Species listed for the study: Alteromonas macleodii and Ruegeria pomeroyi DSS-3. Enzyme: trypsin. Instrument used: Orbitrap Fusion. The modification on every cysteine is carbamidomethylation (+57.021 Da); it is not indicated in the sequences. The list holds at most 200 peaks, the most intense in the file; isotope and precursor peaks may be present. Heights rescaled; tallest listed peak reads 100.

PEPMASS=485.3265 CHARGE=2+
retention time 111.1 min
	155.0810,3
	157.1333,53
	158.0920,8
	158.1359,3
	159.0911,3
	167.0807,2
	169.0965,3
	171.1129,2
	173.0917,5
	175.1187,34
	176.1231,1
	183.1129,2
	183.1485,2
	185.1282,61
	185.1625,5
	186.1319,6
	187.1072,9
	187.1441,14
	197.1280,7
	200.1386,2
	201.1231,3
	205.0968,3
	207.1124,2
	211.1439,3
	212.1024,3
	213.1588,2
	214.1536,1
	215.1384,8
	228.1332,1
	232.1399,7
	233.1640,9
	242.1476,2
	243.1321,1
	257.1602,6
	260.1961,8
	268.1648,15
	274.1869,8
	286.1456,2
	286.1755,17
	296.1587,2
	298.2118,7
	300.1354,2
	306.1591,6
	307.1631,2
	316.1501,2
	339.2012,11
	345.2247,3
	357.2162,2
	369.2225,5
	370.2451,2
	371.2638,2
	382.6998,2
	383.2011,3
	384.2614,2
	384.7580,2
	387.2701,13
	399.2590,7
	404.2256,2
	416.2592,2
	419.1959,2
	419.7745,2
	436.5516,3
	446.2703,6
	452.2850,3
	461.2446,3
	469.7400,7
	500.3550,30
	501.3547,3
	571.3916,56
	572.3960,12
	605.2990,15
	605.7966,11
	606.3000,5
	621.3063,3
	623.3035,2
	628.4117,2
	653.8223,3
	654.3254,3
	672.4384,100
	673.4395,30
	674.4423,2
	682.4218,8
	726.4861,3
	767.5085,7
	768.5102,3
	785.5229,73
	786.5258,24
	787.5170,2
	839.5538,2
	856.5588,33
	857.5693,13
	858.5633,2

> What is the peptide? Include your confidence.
{"LALTALLVR": 0.99}

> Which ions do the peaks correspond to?
155.0810 [int TA-H2O]; 157.1333 [a2]; 158.0920 [y1-NH3]; 158.1359 [a2 iso1]; 173.0917 [int TA]; 175.1187 [y1]; 176.1231 [y1 iso1]; 185.1282 [b2]; 185.1625 [int LV-CO]; 186.1319 [b2 iso1]; 187.1441 [int LT-CO]; 197.1280 [int LT-H2O]; 213.1588 [int LV]; 215.1384 [int LT]; 257.1602 [y2-NH3]; 268.1648 [int ALT-H2O]; 274.1869 [y2]; 286.1755 [int ALT]; 298.2118 [b3]; 370.2451 [y3-NH3]; 371.2638 [a4]; 384.2614 [y7-H2O++]; 387.2701 [y3]; 399.2590 [b4]; 419.7745 [y8-H2O++]; 452.2850 [b5-H2O]; 500.3550 [y4]; 501.3547 [y4 iso1]; 571.3916 [y5]; 572.3960 [y5 iso1]; 672.4384 [y6]; 673.4395 [y6 iso1]; 674.4423 [y6 iso2]; 767.5085 [y7-H2O]; 768.5102 [y7-H2O iso1]; 785.5229 [y7]; 786.5258 [y7 iso1]; 856.5588 [y8]; 857.5693 [y8 iso1]

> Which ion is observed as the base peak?
At m/z 672.4384: y6, corresponding to the last 6 residues (TALLVR), charge 1+.